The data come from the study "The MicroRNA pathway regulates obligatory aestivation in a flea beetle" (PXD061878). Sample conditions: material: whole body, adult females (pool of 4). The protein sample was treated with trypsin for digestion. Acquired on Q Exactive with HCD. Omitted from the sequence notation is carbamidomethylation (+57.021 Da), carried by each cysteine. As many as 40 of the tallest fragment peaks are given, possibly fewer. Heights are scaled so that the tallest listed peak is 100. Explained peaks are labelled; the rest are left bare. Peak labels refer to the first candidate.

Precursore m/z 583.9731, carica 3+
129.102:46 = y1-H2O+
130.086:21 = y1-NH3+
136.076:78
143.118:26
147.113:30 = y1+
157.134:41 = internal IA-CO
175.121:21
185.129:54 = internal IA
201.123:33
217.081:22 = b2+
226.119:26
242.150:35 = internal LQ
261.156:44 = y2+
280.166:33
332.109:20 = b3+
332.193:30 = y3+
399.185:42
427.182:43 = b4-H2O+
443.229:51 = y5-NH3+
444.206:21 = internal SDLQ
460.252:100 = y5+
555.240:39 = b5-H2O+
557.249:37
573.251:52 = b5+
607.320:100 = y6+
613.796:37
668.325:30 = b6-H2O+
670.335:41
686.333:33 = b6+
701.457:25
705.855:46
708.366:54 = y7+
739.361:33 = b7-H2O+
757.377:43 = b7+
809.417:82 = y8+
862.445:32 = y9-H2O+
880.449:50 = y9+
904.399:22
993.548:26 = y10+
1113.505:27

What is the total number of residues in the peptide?
17 amino acid residues.

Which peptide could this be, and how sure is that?
ESDLQIALATTFGAANK 99%

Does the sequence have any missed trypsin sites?
None were missed.

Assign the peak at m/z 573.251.
That's b5+ at m/z 573.251, in other words the first 5 residues (ESDLQ), charge 1+.